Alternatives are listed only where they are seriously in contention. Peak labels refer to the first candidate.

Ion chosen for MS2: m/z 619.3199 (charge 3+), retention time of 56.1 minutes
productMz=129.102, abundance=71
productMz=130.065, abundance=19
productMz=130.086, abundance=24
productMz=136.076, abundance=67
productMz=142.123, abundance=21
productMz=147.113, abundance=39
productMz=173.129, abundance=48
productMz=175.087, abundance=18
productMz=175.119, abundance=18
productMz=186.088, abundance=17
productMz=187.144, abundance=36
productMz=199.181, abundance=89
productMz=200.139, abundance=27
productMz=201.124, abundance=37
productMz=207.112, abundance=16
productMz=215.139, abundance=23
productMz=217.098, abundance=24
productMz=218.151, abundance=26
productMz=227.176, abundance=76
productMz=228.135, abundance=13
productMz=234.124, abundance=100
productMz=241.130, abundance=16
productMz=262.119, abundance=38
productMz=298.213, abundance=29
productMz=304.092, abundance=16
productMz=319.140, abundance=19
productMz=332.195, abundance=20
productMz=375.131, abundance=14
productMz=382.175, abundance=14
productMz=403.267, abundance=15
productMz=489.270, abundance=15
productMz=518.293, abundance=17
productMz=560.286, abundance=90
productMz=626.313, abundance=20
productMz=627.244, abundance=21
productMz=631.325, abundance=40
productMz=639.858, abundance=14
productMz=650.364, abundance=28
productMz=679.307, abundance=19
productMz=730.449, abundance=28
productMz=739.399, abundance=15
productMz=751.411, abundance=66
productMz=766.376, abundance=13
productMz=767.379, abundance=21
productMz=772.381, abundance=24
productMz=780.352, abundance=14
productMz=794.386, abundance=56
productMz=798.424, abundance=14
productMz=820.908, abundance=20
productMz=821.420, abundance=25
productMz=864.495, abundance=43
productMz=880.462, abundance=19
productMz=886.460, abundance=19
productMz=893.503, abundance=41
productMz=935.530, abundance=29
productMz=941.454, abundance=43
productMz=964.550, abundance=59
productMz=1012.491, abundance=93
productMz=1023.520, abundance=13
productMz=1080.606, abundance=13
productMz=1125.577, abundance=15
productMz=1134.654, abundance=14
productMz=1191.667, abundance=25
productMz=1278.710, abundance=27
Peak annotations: 147.113 (y1 +K); 403.267 (y3 +QK); 518.293 (y4 +D); 730.449 (y6 +VL); 893.503 (y7 +Y); 964.550 (y8 +A); 1134.654 (y10 +GI); 1191.667 (y11 +G); 1278.710 (y12 +S); 639.858 (y12^2); 262.119 (b2 +NF); 319.140 (b3 +G); 129.102 (y1-18); 130.086 (y1-17); 234.124 (a2); 186.088 (internal GAG); 228.135 (internal GGI); 136.076 (imm. Y)
Ranked matches:
#1 NFGAGMSGGIAYVLDQKK, confident
Modifications: none
Formula: C82H130N22O25S
Matched intensity: 31%
Backbone bonds with an ion: 11 of 17
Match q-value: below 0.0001
Measured neutral mass: 1854.938 Da
Stretches of unproven order: N1-F2, A4-M6, G9-I10, V13-L14, Q16-K17

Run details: Species sampled: Maribacter sp. MAR_2009_72. Conditions of this sample: strain: MAR_2009_72 (DSM 29384); material: cells; medium: HaHa_100V with 0.3 g/L casamino acids; treatment: galactose; dose: 2 g/L; time: harvest at OD600 0.25. Proteins were digested with trypsin. Fragmentation: HCD; instrument: Q Exactive HF.